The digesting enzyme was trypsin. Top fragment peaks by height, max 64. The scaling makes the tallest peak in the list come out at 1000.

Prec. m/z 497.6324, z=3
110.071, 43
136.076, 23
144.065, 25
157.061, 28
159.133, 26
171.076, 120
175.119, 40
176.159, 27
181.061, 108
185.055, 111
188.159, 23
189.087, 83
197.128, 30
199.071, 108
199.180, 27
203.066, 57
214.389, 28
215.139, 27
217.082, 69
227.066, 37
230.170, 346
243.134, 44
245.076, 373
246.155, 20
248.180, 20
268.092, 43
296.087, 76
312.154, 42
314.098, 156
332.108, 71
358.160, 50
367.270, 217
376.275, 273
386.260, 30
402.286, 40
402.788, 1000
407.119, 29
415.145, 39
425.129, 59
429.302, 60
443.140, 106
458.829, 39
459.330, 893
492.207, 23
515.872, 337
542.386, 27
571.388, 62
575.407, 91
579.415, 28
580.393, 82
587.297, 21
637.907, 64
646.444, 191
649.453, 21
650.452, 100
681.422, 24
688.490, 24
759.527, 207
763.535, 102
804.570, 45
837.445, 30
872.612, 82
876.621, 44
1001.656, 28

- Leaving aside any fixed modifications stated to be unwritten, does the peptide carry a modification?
  Yes - a TMT 6/10/11-plex tag on K8 and a TMT 6/10/11-plex tag on K9.

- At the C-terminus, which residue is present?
  Lysine (K).

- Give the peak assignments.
  376.275 y1+
367.270 y2++
804.570 y3+
402.788 y3++
459.330 y4++
515.872 y5++
580.393 y6++
637.907 y7++
681.422 y8++
217.082 b2+
332.108 b3+
571.388 y6-H2O++
199.071 b2-H2O+
314.098 b3-H2O+
443.140 b4-H2O+
189.087 a2+
185.055 internal-SD-H2O
203.066 internal-SD
215.139 internal-EL-CO
227.066 internal-DE-H2O
243.134 internal-EL
245.076 internal-DE
358.160 internal-DEL
429.302 internal-AK(tmt)
542.386 internal-IAK(tmt)
230.170 whole tag

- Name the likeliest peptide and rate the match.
  1. ESDELIAK(tmt)K(tmt) (99%)